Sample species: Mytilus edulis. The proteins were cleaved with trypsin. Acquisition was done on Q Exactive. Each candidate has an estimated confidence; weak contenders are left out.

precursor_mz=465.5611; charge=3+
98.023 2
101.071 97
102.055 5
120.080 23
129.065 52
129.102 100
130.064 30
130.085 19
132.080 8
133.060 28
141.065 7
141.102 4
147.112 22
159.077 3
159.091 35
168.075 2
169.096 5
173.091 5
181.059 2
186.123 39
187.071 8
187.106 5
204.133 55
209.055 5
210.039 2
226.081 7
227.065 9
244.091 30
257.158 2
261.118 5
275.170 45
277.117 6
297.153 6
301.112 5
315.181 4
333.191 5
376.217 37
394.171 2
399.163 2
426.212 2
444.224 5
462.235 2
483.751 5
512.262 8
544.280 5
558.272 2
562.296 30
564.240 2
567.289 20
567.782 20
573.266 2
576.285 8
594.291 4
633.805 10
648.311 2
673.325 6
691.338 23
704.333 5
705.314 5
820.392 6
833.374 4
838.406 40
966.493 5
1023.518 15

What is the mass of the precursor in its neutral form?
1393.661 Da, i.e. (m/z − 1.00728) × 3.

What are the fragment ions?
{"101.071": "a2", "102.055": "imm E", "120.080": "imm F", "129.065": "b2", "129.102": "y1-18", "130.085": "y1-17", "147.112": "y1", "159.077": "AD-28 internal", "159.091": "imm W", "173.091": "TA internal", "186.123": "y2-18", "187.071": "AD internal", "187.106": "y2-17", "204.133": "y2", "226.081": "b3-18", "244.091": "b3", "257.158": "y3-18", "275.170": "y3", "277.117": "FE internal", "301.112": "DQG internal", "333.191": "GKF internal", "376.217": "y4", "462.235": "GKFE internal", "483.751": "y8^2", "512.262": "y9^2", "544.280": "y5-18", "562.296": "y5", "564.240": "FEWT internal", "567.289": "y10-18^2", "567.782": "y10-17^2", "633.805": "y11^2", "673.325": "y6-18", "691.338": "y6", "704.333": "b7", "820.392": "y7-18", "833.374": "b8", "838.406": "y7", "966.493": "y8", "1023.518": "y9"}

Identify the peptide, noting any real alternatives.
  GADQGKFEWTAGK - near certain